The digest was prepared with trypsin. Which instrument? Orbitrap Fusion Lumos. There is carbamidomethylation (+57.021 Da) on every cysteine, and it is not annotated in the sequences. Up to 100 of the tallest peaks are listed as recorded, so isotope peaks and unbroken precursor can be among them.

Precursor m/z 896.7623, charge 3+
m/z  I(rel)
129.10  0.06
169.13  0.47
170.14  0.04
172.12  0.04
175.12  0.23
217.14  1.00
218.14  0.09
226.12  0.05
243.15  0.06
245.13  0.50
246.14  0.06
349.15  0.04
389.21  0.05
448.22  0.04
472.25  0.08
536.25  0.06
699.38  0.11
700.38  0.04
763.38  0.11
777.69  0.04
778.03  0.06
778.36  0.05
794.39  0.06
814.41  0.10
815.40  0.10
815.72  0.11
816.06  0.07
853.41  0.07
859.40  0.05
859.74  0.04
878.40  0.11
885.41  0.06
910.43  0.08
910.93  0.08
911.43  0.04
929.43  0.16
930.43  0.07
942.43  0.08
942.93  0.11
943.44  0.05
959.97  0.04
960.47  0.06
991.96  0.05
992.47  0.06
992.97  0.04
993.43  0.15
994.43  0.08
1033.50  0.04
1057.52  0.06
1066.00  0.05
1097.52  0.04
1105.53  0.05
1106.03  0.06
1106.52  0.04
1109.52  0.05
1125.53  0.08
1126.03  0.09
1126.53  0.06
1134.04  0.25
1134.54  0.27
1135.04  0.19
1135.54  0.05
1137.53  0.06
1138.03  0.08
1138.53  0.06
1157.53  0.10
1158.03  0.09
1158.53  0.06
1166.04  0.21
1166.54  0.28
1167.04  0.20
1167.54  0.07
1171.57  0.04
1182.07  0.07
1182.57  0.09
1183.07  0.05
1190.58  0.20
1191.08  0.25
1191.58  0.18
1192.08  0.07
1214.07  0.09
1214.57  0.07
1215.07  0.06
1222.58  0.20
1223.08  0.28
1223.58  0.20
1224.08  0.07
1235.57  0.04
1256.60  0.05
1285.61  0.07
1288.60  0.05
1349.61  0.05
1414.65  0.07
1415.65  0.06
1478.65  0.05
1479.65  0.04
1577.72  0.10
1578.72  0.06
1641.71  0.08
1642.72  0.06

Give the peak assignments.
175.12 -> y1; 389.21 -> y3; 536.25 -> y4; 763.38 -> y6; 878.40 -> y7; 993.43 -> y8; 1235.57 -> y10; 1349.61 -> y11; 1478.65 -> y12; 1641.71 -> y13; 885.41 -> y14^2+; 942.43 -> y15^2+; 991.96 -> y16^2+; 1137.53 -> y19^2+; 1166.04 -> y20^2+; 777.69 -> y20^3+; 1222.58 -> y21^2+; 245.13 -> b2; 472.25 -> y4-64; 699.38 -> y6-64; 814.41 -> y7-64; 929.43 -> y8-64; 1171.57 -> y10-64; 1285.61 -> y11-64; 1414.65 -> y12-64; 1577.72 -> y13-64; 853.41 -> y14-64^2+; 910.43 -> y15-64^2+; 959.97 -> y16-64^2+; 1105.53 -> y19-64^2+; 1134.04 -> y20-64^2+; 1157.53 -> y20-17^2+; 1190.58 -> y21-64^2+; 1214.07 -> y21-17^2+; 217.14 -> a2; 243.15 -> int(NK); 349.15 -> int(GGSF); 448.22 -> int(SFVN); 218.14 -> a2 13C; 246.14 -> b2 13C; 700.38 -> y6-64 13C; 778.03 -> y20^3+ 13C; 778.36 -> y20^3+ 13C2; 910.93 -> y15-64^2+ 13C; 911.43 -> y15-64^2+ 13C2; 930.43 -> y8-64 13C; 942.93 -> y15^2+ 13C; 943.44 -> y15^2+ 13C2; 960.47 -> y16-64^2+ 13C; 992.47 -> y16^2+ 13C; 992.97 -> y16^2+ 13C2; 994.43 -> y8 13C; 1106.03 -> y19-64^2+ 13C; 1106.52 -> y19-64^2+ 13C2; 1134.54 -> y20-64^2+ 13C; 1135.04 -> y20-64^2+ 13C2; 1135.54 -> y20-64^2+ 13C3; 1138.03 -> y19^2+ 13C; 1138.53 -> y19^2+ 13C2; 1158.03 -> y20-17^2+ 13C; 1158.53 -> y20-17^2+ 13C2; 1166.54 -> y20^2+ 13C; 1167.04 -> y20^2+ 13C2; 1167.54 -> y20^2+ 13C3; 1191.08 -> y21-64^2+ 13C; 1191.58 -> y21-64^2+ 13C2; 1192.08 -> y21-64^2+ 13C3; 1214.57 -> y21-17^2+ 13C; 1215.07 -> y21-17^2+ 13C2; 1223.08 -> y21^2+ 13C; 1223.58 -> y21^2+ 13C2; 1224.08 -> y21^2+ 13C3; 1415.65 -> y12-64 13C; 1479.65 -> y12 13C; 1578.72 -> y13-64 13C; 1642.72 -> y13 13C

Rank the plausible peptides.
IMLGGSFVNKYENNKDDNIM(+15.99)VDR - secure, 99%